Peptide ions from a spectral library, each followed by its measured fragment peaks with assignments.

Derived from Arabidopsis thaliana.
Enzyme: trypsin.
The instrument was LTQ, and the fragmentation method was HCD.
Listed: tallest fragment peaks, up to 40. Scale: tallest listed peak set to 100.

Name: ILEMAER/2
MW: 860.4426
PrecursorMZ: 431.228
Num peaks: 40
110.07 100
120.08 71
129.10 22
130.09 13
136.08 43
143.12 63
147.11 23
157.13 32
159.08 11
171.15 21
173.13 46
175.12 53 y1
185.13 18
187.11 11
199.18 61 a2
201.12 22
214.15 15
219.15 39
227.17 18 b2
235.14 15
273.13 20
302.15 13
322.19 25
345.22 13
361.03 20
506.24 23 y4
546.26 15
549.26 16
563.29 18
601.37 11
607.32 11
618.31 40
623.28 17
635.28 69 y5
662.34 18
664.34 20
678.36 30
694.31 18
726.36 41
748.37 29 y6
Estimated confidence: highly likely